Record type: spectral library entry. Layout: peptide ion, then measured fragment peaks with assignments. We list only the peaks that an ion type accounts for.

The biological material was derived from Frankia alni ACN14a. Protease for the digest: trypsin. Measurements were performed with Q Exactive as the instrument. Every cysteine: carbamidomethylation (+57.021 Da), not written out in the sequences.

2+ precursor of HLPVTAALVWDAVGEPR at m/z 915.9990
{169.13, 58} <int PV-CO>,
{171.11, 21} <int AV>,
{175.12, 51} <y1+>,
{197.13, 57} <int PV>,
{213.16, 22} <int LV>,
{223.16, 797} <a2+>,
{251.15, 844} <b2+>,
{255.14, 17} <y2-NH3+>,
{272.17, 169} <y2+>,
{280.17, 22} <int PVT-H2O>,
{298.18, 35} <int PVT>,
{355.23, 16} <int AALV>,
{369.21, 29} <int PVTA>,
{440.25, 47} <int PVTAA>,
{447.27, 18} <b4+>,
{458.24, 27} <y4+>,
{553.34, 55} <int PVTAAL>,
{557.31, 14} <y5+>,
{628.34, 175} <y6+>,
{690.40, 20} <b7+>,
{743.37, 39} <y7+>,
{803.48, 24} <b8+>,
{929.45, 135} <y8+>,
{1028.52, 115} <y9+>,
{1141.60, 92} <y10+>,
{1212.64, 87} <y11+>,
{1283.67, 66} <y12+>,
{1384.72, 102} <y13+>,
{1483.78, 24} <y14+>,
{1580.85, 999} <y15+>,
{1693.92, 14} <y16+>
How sure: 99%

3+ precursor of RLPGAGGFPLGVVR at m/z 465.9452
{120.08, 999} <immonium F>,
{129.07, 31} <int GA>,
{129.10, 128} <int GV-CO>,
{143.12, 57} <int LG-CO>,
{157.10, 56} <int GV>,
{171.11, 150} <int LG>,
{175.12, 171} <y1+>,
{183.15, 255} <int LP-CO>,
{186.09, 59} <int GAG>,
{211.14, 89} <int LP>,
{248.16, 54} <b5++>,
{257.16, 121} <y2-NH3+>,
{268.17, 32} <int LPG>,
{270.19, 28} <b2+>,
{274.19, 29} <y2+>,
{276.67, 118} <b6++>,
{305.18, 58} <b7++>,
{320.71, 379} <y6++>,
{367.23, 63} <int PLGV>,
{424.27, 62} <b4+>,
{430.28, 513} <y4+>,
{495.30, 47} <b5+>,
{543.36, 323} <y5+>,
{552.33, 50} <b6+>,
{581.35, 120} <a7+>,
{609.35, 708} <b7+>,
{623.39, 31} <y6-NH3+>,
{640.41, 725} <y6+>,
{728.42, 388} <a8+>,
{756.42, 286} <b8+>
How sure: 99%

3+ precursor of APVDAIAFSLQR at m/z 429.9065
{101.07, 28} <immonium Q>,
{120.08, 999} <immonium F>,
{141.10, 51} <a2+>,
{169.10, 54} <b2+>,
{169.13, 73} <int PV-CO>,
{173.13, 84} <int SL-CO>,
{175.12, 168} <y1+>,
{185.13, 11} <int AI>,
{191.12, 61} <int AF-CO>,
{197.13, 44} <int PV>,
{201.12, 29} <int SL>,
{207.11, 39} <int FS-CO>,
{208.64, 24} <y3++>,
{219.11, 23} <int AF>,
{235.11, 26} <int FS>,
{242.15, 19} <int LQ>,
{250.15, 11} <b3-H2O+>,
{252.15, 23} <y4++>,
{256.17, 19} <int AIA>,
{268.17, 12} <b3+>,
{286.15, 98} <y2-NH3+>,
{300.16, 33} <int DAI>,
{303.18, 203} <y2+>,
{312.15, 194} <int PVD>,
{329.18, 12} <int SLQ>,
{355.20, 23} <a4+>,
{371.19, 42} <int DAIA>,
{383.19, 228} <b4+>,
{399.23, 21} <y3-NH3+>,
{416.26, 218} <y3+>,
{426.23, 84} <a5+>,
{436.22, 23} <b5-H2O+>,
{454.23, 228} <b5+>,
{485.28, 21} <y4-H2O+>,
{486.27, 24} <y4-NH3+>,
{496.28, 57} <int PVDAI>,
{503.29, 613} <y4+>,
{539.32, 90} <a6+>,
{549.31, 12} <b6-H2O+>,
{567.31, 135} <b6+>,
{610.36, 24} <a7+>,
{632.35, 49} <y5-H2O+>,
{638.35, 54} <b7+>,
{650.36, 253} <y5+>,
{703.39, 46} <y6-H2O+>,
{721.40, 121} <y6+>
How sure: 99%